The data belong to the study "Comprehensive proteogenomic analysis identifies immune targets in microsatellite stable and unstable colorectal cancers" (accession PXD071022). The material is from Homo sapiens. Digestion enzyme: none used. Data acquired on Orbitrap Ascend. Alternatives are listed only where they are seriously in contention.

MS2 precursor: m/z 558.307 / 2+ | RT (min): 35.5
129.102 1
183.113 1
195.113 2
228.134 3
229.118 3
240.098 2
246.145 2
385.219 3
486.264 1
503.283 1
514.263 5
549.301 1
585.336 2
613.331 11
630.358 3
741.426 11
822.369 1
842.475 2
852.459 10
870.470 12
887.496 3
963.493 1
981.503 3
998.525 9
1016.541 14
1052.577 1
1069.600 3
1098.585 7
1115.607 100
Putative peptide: RLDEVKEQV
Confidence: 99%
Alternative assignments: none
Molecular formula: C47H82N14O17
Calculated mass: 1114.5982 Da
Explained intensity: 82%
Bond coverage: 6 of 8
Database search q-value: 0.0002
Protein match: Apolipoprotein E (APOE, P02649)
Position in protein: 246-254
Neutral mass: 1114.599 Da
Order not shown by the fragments: R1-D3
Interpreted peaks: 1115.607 precursor+; 870.470 b7+; 613.331 b5+; 741.426 b6+; 852.459 b7-H2O+; 998.525 b8+; 514.263 b4+; 228.134 y2-H2O+; 385.219 b3+; 229.118 y2-NH3+; 981.503 b8-NH3+; 842.475 a7+; 585.336 a5+; 246.145 y2+; 549.301 precursor-H2O++; 503.283 y4+; 486.264 a4+